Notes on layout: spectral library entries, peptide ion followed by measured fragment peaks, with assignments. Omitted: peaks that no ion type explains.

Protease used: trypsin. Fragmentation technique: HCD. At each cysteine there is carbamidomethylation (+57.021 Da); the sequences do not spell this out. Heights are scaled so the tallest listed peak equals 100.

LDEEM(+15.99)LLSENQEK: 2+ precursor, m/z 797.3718
201.124 18 a2
216.098 17 int. EN-CO
229.119 29 b2
244.094 9 int. EN
245.078 9 int. DE
276.156 8 y2
331.126 21 int. SEN
358.164 16 b3
388.118 24 int. EEM(+15.99)-H2O
406.129 12 int. EEM(+15.99)
487.206 11 b4
518.257 19 y4
634.238 24 b5
647.303 16 y5
734.335 100 y6
847.418 64 y7
960.501 35 y8
1043.544 14 y9-CH4SO
1107.547 12 y9
1236.582 10 y10
Confidence: almost certain

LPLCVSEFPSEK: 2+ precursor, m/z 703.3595
147.113 82 y1
183.150 58 a2
211.145 41 b2
460.244 46 y4
466.251 55 b4-H2O
607.312 26 y5
646.815 51 y11^2+
823.389 41 y7
922.453 30 y8
1043.532 100 b9
1082.482 46 y9
1195.570 31 y10
Confidence: almost certain

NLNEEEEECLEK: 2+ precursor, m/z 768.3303
200.140 100 a2
211.109 7 b2-NH3
216.098 5 int. NE-CO
228.134 40 b2
244.092 10 int. NE
258.146 11 y2-H2O
276.155 8 y2
325.153 6 b3-NH3
342.180 8 b3
389.240 7 y3
471.225 8 b4
549.272 17 y4
678.317 13 y5
789.342 5 y6-H2O
807.359 13 y6
918.383 5 y7-H2O
936.398 23 y7
1065.446 27 y8
1176.483 13 y9-H2O
1194.490 25 y9
1291.505 14 y10-NH3
1308.531 50 y10
Confidence: almost certain